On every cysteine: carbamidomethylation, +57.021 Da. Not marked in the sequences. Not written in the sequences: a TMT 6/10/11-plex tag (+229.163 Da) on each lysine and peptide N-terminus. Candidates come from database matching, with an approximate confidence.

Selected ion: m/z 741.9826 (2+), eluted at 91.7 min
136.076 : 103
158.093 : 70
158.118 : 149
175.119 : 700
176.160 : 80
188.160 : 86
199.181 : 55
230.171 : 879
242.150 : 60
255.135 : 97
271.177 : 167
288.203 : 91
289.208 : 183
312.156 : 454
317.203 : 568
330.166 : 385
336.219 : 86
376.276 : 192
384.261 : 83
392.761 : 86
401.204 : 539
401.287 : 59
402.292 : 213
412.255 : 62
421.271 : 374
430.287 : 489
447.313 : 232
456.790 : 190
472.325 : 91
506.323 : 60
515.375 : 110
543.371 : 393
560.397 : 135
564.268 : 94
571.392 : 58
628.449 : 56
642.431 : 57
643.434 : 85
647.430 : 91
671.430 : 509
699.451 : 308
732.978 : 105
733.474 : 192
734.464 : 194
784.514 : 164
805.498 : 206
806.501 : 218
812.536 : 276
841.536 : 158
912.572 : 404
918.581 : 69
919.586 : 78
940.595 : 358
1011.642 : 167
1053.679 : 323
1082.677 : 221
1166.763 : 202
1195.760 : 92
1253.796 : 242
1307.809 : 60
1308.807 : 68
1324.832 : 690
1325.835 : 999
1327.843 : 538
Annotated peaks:
- y1-NH3+, 158.093
- y1+, 175.119
- intact tag, 230.171
- internal LQ, 242.150
- y2-NH3+, 271.177
- y2+, 288.203
- a1+, 289.208
- b1+, 317.203
- y3-NH3+, 384.261
- y3+, 401.287
- a2+, 402.292
- internal LQLG, 412.255
- b2+, 430.287
- y4+, 472.325
- a3+, 515.375
- b3+, 543.371
- y5+, 571.392
- y6+, 642.431
- a4+, 643.434
- b4+, 671.430
- y7+, 699.451
- p-H2O++, 732.978
- p-NH3++, 733.474
- b5+, 784.514
- y8+, 812.536
- b6+, 841.536
- b7+, 912.572
- y9+, 940.595
- b8+, 1011.642
- y10+, 1053.679
- b9+, 1082.677
- y11+, 1166.763
- b10+, 1195.760
Putative peptide: SLLQLGAVALIR
Reliability: 99%
Molecular formula: C65[13C]4H124N17[15N]O17 | Theoretical neutral mass: 1481.9496 Da | Error: +0.7 ppm | Explained intensity: 53% | Bond coverage: 11 of 11 | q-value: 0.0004 | Protein: Sll0939 protein (Synpcc7942_1328, Q31NL1) | Protein positions: 89-100 | Species: Synechococcus elongatus

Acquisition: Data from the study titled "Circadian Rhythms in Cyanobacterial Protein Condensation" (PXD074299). Sample origin: Synechococcus elongatus PCC 7942 = FACHB-805. Experimental condition: strain: PCC 7942; time: dusk; extract: soluble supernatant fraction. Protein digestion was performed with trypsin. Spectra were recorded on Orbitrap Fusion Lumos using HCD fragmentation.